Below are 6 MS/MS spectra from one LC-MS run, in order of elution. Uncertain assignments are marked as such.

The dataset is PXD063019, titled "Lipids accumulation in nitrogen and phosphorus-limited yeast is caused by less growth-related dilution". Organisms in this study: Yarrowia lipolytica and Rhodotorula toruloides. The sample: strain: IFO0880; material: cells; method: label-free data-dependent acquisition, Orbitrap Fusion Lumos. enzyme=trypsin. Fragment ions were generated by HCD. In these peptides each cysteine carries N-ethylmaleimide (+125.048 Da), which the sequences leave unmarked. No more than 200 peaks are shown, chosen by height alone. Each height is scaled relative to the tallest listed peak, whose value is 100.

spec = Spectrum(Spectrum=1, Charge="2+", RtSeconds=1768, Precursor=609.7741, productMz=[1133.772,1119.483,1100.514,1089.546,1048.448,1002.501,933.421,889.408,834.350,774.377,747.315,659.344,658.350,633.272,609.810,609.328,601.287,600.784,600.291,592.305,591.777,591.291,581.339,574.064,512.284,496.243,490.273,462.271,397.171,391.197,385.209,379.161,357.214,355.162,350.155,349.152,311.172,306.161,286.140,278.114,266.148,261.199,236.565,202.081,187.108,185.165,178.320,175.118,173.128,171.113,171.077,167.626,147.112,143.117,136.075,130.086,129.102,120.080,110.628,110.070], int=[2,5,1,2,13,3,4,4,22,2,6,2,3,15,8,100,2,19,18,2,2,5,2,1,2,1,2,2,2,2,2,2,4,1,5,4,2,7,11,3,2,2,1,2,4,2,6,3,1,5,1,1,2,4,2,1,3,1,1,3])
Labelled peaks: 175.118 [y1+ +R], 306.161 [y2+ +M], 633.272 [y5+ +PDD], 747.315 [y6+ +N], 834.350 [y7+ +S], 933.421 [y8+ +V], 1048.448 [y9+ +D], 1119.483 [y10+ +A], 171.113 [b2+ +VA], 286.140 [b3+ +D], 385.209 [b4+ +V], 143.117 [a2+], 357.214 [a4+], 600.784 [parent-H2O++], 187.108 [int. VS], 601.287 [parent-H2O++ M+1]
Suggested sequence: VADVSNPDDMR - confident

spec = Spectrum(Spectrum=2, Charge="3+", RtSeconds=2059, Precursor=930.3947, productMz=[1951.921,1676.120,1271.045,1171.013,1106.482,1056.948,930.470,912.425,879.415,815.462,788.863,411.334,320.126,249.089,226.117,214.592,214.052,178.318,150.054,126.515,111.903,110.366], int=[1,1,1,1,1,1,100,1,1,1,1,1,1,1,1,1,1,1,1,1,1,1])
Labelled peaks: 788.863 [y14++], 1056.948 [y18++], 1106.482 [y19++ +V], 1171.013 [y20++ +E], 1271.045 [y22++ +AE], 249.089 [b2+ +TM[Oxidation]], 320.126 [b3+ +A]
Suggested sequence: TM[Oxidation]AEEVEYEDGPDDQGQM[Oxidation]FQRPGK - probable

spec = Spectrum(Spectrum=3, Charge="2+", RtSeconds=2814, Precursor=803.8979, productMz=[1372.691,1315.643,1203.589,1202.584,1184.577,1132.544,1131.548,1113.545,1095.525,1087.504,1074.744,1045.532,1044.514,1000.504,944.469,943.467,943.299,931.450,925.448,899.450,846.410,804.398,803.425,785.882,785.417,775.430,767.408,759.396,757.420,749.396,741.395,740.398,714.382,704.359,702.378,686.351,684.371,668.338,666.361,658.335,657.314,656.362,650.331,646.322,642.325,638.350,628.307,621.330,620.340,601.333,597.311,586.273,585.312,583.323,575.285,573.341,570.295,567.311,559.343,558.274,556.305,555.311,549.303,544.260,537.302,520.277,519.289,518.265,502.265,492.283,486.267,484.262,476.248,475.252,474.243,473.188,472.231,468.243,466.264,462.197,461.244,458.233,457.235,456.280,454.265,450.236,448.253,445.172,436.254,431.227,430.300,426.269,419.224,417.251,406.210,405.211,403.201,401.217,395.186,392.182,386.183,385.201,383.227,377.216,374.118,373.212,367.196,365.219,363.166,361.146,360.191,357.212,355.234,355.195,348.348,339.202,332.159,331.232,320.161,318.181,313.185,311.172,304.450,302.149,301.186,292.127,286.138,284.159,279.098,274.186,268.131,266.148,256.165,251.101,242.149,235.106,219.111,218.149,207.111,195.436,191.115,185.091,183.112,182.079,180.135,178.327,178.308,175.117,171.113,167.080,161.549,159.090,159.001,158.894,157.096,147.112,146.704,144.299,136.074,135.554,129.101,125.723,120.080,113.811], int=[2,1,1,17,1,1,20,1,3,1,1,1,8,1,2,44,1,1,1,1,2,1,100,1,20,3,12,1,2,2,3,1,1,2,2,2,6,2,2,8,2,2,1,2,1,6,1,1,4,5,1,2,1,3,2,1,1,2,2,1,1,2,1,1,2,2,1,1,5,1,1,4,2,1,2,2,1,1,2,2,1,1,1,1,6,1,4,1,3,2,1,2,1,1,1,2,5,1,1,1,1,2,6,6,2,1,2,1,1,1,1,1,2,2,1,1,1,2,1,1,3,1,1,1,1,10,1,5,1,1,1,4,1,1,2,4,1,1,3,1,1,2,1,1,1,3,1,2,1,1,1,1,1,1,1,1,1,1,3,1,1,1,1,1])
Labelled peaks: 175.117 [y1+ +R], 474.243 [y4+ +APM], 658.335 [y6+ +PS], 759.396 [y7+ +T], 846.410 [y8+ +S], 943.467 [y9+ +P], 472.231 [y9++], 1044.514 [y10+ +T], 1131.548 [y11+ +S], 1202.584 [y12+ +A], 1315.643 [y13+ +L], 1372.691 [y14+ +G], 235.106 [b2+ +YA], 292.127 [b3+ +G], 405.211 [b4+ +L], 476.248 [b5+ +A], 385.201 [y3-H2O+], 386.183 [y3-NH3+], 544.260 [y5-NH3+], 925.448 [y9-H2O+], 1113.545 [y11-H2O+], 1184.577 [y12-H2O+], 458.233 [b5-H2O+], 646.322 [b7-H2O+], 931.450 [b10-H2O+], 207.111 [a2+], 377.216 [a4+], 448.253 [a5+], 242.149 [int. AGL], 286.138 [int. STP], 313.185 [int. AGLA], 136.074 [imm Y], 944.469 [y9+ M+1], 1132.544 [y11+ M+1], 1203.589 [y12+ M+1]
Suggested sequence: YAGLASTPSTPSAPMR - confident

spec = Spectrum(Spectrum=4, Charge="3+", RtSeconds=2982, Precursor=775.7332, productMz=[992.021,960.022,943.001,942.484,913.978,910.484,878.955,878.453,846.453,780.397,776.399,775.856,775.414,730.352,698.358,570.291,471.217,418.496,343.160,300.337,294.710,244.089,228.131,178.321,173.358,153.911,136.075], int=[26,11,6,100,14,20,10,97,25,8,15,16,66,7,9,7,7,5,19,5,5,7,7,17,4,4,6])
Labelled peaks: 780.397 [y14++], 878.453 [y16++ +PV], 913.978 [y17++ +A], 942.484 [y18++ +G], 992.021 [y19++ +V], 343.160 [b3+ +VDQ], 570.291 [b6+ +VGA], 846.453 [y16-CH4SO++], 910.484 [y18-CH4SO++], 960.022 [y19-CH4SO++], 878.955 [y16++ M+1]
Suggested sequence: VDQVGAPVGGRPTM[Oxidation]QQVEEALK - possible

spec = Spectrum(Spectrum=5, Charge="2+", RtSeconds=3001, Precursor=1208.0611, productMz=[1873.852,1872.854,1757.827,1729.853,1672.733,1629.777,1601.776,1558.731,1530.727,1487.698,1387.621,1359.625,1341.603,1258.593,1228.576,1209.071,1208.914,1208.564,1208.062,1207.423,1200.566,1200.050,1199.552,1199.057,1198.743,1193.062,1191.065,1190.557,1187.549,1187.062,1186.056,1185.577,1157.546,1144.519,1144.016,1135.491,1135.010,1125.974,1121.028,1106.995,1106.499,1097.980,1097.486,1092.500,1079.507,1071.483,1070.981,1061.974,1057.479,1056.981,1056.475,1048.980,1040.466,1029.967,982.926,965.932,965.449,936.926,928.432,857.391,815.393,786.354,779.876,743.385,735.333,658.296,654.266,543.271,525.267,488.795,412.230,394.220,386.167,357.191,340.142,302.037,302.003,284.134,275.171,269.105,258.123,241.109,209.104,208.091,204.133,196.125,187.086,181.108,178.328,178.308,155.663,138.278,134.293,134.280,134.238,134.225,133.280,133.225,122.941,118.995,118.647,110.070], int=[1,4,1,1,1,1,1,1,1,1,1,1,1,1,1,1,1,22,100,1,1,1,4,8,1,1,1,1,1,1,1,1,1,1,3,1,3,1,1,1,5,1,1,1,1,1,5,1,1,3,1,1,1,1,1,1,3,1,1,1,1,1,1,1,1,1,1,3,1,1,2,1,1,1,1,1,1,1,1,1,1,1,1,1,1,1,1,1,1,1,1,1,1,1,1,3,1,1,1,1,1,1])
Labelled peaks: 204.133 [y2+ +GK], 275.171 [y3+ +A], 412.230 [y4+ +H], 543.271 [y5+ +M], 658.296 [y6+ +D], 786.354 [y7+ +Q], 857.391 [y8+ +A], 928.432 [y9+ +A], 1056.475 [y10+ +Q], 1157.546 [y11+ +T], 1228.576 [y12+ +A], 1672.733 [y16+], 965.449 [y18++ +TR], 1029.967 [y19++ +E], 1079.507 [y20++ +V], 258.123 [b2+ +AW], 357.191 [b3+ +V], 743.385 [b6+ +ETR], 1187.549 [b10+], 1258.593 [b11+ +A], 1359.625 [b12+ +T], 1487.698 [b13+ +Q], 1558.731 [b14+ +A], 779.876 [b14++], 1629.777 [b15+ +A], 815.393 [b15++], 1757.827 [b16+ +Q], 1872.854 [b17+ +D], 936.926 [b17++], 1070.981 [b19++ +MH], 1106.499 [b20++ +A], 1135.010 [b21++ +G], 394.220 [y4-H2O+], 1341.603 [b12-H2O+], 735.333 [b13-H2O++], 1061.974 [b19-H2O++], 1097.486 [b20-H2O++], 1530.727 [a14+], 1601.776 [a15+], 1199.057 [parent-H2O++], 1208.062 [parent++], 181.108 [int. HA-CO], 209.104 [int. HA], 269.105 [int. MH], 340.142 [int. MHA], 386.167 [int. AAQD], 110.070 [imm H], 1071.483 [b19++ M+1], 1097.980 [b20-H2O++ M+1], 1106.995 [b20++ M+1], 1199.552 [parent-H2O++ M+1], 1200.050 [parent-H2O++ M+2], 1208.564 [parent++ M+1], 1209.071 [parent++ M+2], 1873.852 [b17+ M+1]
Suggested sequence: AWVETRPMSEATQAAQDMHAGK - confident

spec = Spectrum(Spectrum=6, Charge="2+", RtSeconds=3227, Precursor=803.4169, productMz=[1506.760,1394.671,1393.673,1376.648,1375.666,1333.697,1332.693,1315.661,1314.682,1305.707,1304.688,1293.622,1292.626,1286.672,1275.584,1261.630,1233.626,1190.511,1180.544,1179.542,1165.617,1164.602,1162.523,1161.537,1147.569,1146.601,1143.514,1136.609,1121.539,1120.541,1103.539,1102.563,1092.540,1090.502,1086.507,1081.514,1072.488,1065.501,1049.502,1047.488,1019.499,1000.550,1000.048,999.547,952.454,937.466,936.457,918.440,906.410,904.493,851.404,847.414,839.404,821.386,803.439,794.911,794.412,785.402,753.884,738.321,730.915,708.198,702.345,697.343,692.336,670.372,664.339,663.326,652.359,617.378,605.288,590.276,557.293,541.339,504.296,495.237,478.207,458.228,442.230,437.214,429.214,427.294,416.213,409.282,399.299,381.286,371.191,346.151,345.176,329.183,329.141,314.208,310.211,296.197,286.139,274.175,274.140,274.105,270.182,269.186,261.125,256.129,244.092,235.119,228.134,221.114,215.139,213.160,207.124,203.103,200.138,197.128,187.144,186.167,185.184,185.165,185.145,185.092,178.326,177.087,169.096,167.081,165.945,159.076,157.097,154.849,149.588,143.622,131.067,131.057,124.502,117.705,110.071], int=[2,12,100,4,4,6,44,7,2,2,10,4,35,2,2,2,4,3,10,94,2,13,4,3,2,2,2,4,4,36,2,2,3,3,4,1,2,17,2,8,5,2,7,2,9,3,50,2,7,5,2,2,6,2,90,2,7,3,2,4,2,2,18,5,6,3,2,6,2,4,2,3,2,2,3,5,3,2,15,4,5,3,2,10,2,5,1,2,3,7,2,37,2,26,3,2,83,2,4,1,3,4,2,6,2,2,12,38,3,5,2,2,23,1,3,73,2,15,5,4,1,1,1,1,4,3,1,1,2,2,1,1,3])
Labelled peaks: 177.087 [y2+ +SA], 274.140 [y3+ +P], 345.176 [y4+ +A], 442.230 [y5+ +P], 605.288 [y6+ +Y], 702.345 [y7+ +P], 839.404 [y8+ +H], 936.457 [y9+ +P], 1065.501 [y10+ +E], 1179.542 [y11+ +N], 590.276 [y11++], 1292.626 [y12+ +I], 1393.673 [y13+ +T], 697.343 [y13++], 1506.760 [y14+ +I], 753.884 [y14++], 213.160 [b2+ +VI], 314.208 [b3+ +T], 427.294 [b4+ +I], 541.339 [b5+ +N], 670.372 [b6+ +E], 904.493 [b8+ +PH], 1164.602 [b10+ +PY], 1332.693 [b12+ +PA], 159.076 [y2-H2O+], 256.129 [y3-H2O+], 821.386 [y8-H2O+], 918.440 [y9-H2O+], 1047.488 [y10-H2O+], 1161.537 [y11-H2O+], 1162.523 [y11-NH3+], 1375.666 [y13-H2O+], 1376.648 [y13-NH3+], 296.197 [b3-H2O+], 409.282 [b4-H2O+], 1146.601 [b10-H2O+], 1147.569 [b10-NH3+], 1314.682 [b12-H2O+], 1315.661 [b12-NH3+], 185.165 [a2+], 399.299 [a4+], 1136.609 [a10+], 794.412 [parent-H2O++], 157.097 [int. PS-CO], 167.081 [int. PS-H2O], 169.096 [int. PA], 185.092 [int. PS], 187.144 [int. IT-CO], 197.128 [int. IT-H2O], 200.138 [int. IN-CO], 207.124 [int. PH-CO], 215.139 [int. IT], 228.134 [int. IN], 235.119 [int. PH], 244.092 [int. NE], 261.125 [int. PY], 329.183 [int. TIN], 429.214 [int. PYPA], 458.228 [int. TINE], 478.207 [int. NEPH], 495.237 [int. PHPY], 663.326 [int. PHPYPA], 110.071 [imm H], 186.167 [a2+ M+1], 794.911 [parent-H2O++ M+1], 937.466 [y9+ M+1], 1180.544 [y11+ M+1], 1293.622 [y12+ M+1], 1333.697 [b12+ M+1], 1394.671 [y13+ M+1]
Suggested sequence: VITINEPHPYPAPSA - confident